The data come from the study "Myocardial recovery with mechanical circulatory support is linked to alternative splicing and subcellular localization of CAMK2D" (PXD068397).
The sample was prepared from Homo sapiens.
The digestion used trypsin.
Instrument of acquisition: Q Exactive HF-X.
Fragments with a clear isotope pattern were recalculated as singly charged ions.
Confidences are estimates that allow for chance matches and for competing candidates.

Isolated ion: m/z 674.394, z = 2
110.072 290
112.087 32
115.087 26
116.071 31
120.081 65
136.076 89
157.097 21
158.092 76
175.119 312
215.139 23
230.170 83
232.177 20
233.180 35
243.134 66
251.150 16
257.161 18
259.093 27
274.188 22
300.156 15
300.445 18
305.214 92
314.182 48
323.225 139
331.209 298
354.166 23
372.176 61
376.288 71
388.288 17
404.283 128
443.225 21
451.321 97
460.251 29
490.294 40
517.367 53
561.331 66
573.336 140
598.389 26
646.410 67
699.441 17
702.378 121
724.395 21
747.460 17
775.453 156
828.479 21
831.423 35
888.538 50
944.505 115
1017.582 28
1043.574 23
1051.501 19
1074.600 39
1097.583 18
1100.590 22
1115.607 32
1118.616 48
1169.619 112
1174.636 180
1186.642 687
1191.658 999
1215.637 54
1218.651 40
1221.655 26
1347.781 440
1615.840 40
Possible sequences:
- (+304.21)-VLEELEGVR [99%]
Modified residues: a TMTpro tag on the N-terminus | Organism: Homo sapiens | Measured neutral mass: 1346.773 Da
Peak annotations:
m/z 112.087: R-NH3 immonium
m/z 158.092: y1-NH3
m/z 175.119: y1
m/z 257.161: y2-NH3
m/z 274.188: y2
m/z 300.156: int(LEG)
m/z 305.214: tag ion
m/z 314.182: y3-NH3
m/z 331.209: y3
m/z 354.166: int(LEE-H2O)
m/z 372.176: int(LEE)
m/z 376.288: a1
m/z 404.283: b1
m/z 443.225: y4-NH3
m/z 460.251: y4
m/z 517.367: b2
m/z 573.336: y5
m/z 646.410: b3
m/z 702.378: y6
m/z 747.460: a4
m/z 775.453: b4
m/z 831.423: y7
m/z 888.538: b5
m/z 944.505: y8
m/z 1017.582: b6
m/z 1074.600: b7
m/z 1347.781: precursor